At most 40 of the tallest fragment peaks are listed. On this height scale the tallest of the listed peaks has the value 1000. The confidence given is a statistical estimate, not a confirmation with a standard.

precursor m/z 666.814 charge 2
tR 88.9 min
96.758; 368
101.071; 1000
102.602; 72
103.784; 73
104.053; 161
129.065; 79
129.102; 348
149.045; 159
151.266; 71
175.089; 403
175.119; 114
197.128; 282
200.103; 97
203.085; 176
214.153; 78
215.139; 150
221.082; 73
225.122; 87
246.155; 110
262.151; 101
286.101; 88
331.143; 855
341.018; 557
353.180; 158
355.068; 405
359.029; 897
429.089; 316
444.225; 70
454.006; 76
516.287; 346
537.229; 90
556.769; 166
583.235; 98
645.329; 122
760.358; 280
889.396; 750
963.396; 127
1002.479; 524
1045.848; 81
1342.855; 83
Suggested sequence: MAQIEDEGNVAR
Chance of being right: 0.99
Modified residues: none; Cleavages seen: 8 of 11; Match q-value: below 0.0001; Protein match: Band 7 domain-containing protein (TRIADDRAFT_38143, B3S634); Protein positions: 241-252; Observed mass: 1331.613 Da
Assignments: 101.07 Q immonium, 331.14 b3, 889.40 y8, 1002.48 y9, 175.09 a2, 516.29 y5, 760.36 y7, 203.09 b2, 556.77 y10-H2O^2, 104.05 M immonium, 645.33 y6, 175.12 y1, 246.16 y2, 200.10 internal-AQ, 444.23 b4

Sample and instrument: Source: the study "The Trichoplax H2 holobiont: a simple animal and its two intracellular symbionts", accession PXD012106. organism=Trichoplax sp. H2. Experimental condition: material: whole animals. The protease used was trypsin. Which instrument and fragmentation? Q Exactive and HCD.